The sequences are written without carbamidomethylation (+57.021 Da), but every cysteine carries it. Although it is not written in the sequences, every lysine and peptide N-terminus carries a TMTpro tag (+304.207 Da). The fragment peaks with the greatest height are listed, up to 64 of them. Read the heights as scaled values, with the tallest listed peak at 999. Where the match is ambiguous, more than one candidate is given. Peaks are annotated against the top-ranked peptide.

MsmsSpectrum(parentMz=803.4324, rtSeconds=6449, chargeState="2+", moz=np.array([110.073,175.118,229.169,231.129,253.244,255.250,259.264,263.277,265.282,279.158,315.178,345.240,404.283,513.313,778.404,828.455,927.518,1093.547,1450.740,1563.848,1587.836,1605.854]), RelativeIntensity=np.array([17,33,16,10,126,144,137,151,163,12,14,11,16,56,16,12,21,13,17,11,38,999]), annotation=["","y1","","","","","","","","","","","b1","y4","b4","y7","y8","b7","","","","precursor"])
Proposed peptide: VCDVSLDQLPR - 90%
PTMs: only the fixed ones
Chemical formula: C62[13C]7H117N17[15N]2O22S
Matched intensity: 57%
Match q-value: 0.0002
Protein match: Phosphoglycerate mutase (Bpgm, G3IE24)
Protein positions: 144-154
Observed mass: 1604.850 Da

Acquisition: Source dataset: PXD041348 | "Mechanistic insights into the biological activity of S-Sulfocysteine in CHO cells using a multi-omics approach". The origin of the sample is Cricetulus griseus. Digestion: trypsin. Data acquired on timsTOF Pro.